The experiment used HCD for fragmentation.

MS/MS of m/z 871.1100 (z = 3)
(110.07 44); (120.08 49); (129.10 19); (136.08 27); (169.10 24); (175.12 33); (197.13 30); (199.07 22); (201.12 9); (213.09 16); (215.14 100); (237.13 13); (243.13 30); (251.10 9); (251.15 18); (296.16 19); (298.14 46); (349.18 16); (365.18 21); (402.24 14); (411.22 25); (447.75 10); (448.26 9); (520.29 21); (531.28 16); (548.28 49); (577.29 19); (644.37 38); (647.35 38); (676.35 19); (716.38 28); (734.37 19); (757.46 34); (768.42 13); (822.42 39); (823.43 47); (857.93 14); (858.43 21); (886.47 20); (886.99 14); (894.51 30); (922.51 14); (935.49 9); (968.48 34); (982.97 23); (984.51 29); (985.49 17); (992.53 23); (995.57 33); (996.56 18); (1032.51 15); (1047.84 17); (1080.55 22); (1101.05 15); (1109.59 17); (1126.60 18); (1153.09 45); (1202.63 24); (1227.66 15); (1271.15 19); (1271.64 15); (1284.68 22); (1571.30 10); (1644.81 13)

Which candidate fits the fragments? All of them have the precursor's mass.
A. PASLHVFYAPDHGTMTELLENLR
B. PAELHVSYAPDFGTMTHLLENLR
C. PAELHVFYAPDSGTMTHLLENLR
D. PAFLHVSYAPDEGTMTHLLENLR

Option B. b and y ions that find a matching peak: 6 for A, 24 for B, 19 for C and 12 for D.

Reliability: strong
Ions assigned: 110.07 [H immonium]; 120.08 [F immonium]; 136.08 [Y immonium]; 169.10 [b2+]; 175.12 [y1+]; 213.09 [int PD]; 215.14 [int EL-CO]; 237.13 [int HV]; 243.13 [int EL]; 251.10 [int SY]; 251.15 [int LH]; 298.14 [b3+]; 402.24 [y3+]; 411.22 [b4+]; 447.75 [y7++]; 520.29 [a5+]; 531.28 [y4+]; 548.28 [b5+]; 644.37 [y5+]; 647.35 [b6+]; 716.38 [y12++]; 734.37 [b7+]; 757.46 [y6+]; 822.42 [y14++]; 857.93 [y15++]; 858.43 [y15++ isotope]; 894.51 [y7+]; 968.48 [b9+]; 982.97 [y17++]; 995.57 [y8+]; 1032.51 [y18++]; 1101.05 [y19++]; 1109.59 [y9-NH3+]; 1126.60 [y9+]; 1227.66 [y10+]; 1284.68 [y11+]